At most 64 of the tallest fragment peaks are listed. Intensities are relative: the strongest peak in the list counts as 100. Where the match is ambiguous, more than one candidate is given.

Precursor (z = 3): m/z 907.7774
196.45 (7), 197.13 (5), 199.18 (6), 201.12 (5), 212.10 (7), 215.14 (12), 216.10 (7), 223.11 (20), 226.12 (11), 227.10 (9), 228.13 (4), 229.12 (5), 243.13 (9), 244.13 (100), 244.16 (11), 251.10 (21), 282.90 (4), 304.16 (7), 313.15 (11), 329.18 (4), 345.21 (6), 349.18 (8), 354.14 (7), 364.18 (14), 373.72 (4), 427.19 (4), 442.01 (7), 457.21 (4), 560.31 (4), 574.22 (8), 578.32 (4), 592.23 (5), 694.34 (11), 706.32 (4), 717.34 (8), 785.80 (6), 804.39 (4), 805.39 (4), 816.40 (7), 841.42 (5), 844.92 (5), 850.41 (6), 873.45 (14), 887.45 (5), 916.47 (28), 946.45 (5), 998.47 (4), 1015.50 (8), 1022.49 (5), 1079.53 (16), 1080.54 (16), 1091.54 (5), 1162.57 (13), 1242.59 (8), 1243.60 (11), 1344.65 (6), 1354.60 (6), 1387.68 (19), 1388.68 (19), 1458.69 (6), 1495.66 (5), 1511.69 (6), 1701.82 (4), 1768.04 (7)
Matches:
  SYIITGSWNPNTPQFQAVNEETPK - 0.99
Elemental formula: C122H181N31O40 | Calculated mass: 2720.3082 Da | Mass error: +0.8 ppm | Share of listed intensity explained: 34% | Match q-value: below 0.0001 | Taxon: Sparus aurata | Observed mass: 2720.310 Da
Annotated peaks:
m/z 223.11: a2
m/z 229.12: y4-NH3++
m/z 244.16: y2
m/z 251.10: b2
m/z 313.15: internal PNT
m/z 345.21: y3
m/z 364.18: b3
m/z 427.19: internal NPNT
m/z 560.31: b5-H2O
m/z 578.32: b5
m/z 694.34: y12++
m/z 717.34: y6
m/z 816.40: y7
m/z 841.42: y15-H2O++
m/z 850.41: y15++
m/z 887.45: y8
m/z 998.47: y9-NH3
m/z 1015.50: y9
m/z 1022.49: b9
m/z 1162.57: y10
m/z 1387.68: y12
m/z 1388.68: y12 iso1
Likely also present: ELLNTYYPIEIDSSR/2 at m/z 906.95, with b2 243.13, y3 349.18, y8 916.47, y9 1079.53, y10 1242.59

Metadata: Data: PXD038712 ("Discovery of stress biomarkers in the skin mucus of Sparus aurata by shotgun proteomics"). This sample is of Sparus aurata origin. The sample: material: skin mucus; treatment: hypoxia. The digest was prepared with trypsin. These spectra were measured on Q Exactive.